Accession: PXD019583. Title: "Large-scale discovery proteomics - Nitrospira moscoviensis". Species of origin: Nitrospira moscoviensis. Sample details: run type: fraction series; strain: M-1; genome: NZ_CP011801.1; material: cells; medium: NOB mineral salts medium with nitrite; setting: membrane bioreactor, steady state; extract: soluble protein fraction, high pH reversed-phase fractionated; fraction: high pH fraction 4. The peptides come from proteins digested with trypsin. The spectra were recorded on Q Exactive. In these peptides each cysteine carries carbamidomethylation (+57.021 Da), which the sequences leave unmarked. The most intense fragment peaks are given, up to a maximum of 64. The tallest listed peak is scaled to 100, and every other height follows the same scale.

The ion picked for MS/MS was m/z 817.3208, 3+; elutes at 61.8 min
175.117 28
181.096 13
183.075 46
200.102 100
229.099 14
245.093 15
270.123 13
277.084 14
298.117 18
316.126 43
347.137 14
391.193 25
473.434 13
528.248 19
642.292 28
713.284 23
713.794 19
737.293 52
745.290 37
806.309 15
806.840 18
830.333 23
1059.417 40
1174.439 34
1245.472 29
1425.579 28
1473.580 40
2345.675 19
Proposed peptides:
#1 AQM[Oxidation]EWEWPMADCQENHSER 99%
Molecular formula: C101H144N30O36S3
Calculated mass: 2448.9522 Da
Bond coverage: 11 of 18
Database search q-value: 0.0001
From protein: PilZ domain-containing protein (NITMOv2_3417, A0A0K2GG24)
Protein's organism: Nitrospira moscoviensis
Stretches of unproven order: A1-Q2, E4-E6, P8-M9, C12-E14, S17-E18
Peak annotations: 175.117 = y1; 391.193 = y3; 528.248 = y4; 642.292 = y5; 1059.417 = y8; 1174.439 = y9; 1245.472 = y10; 1473.580 = y12; 737.293 = y12++; 830.333 = y13++; 200.102 = b2; 347.137 = b3; 183.075 = b2-NH3; 229.099 = internal PM; 277.084 = internal M[Oxidation]E; 298.117 = internal EW-H2O; 316.126 = internal EW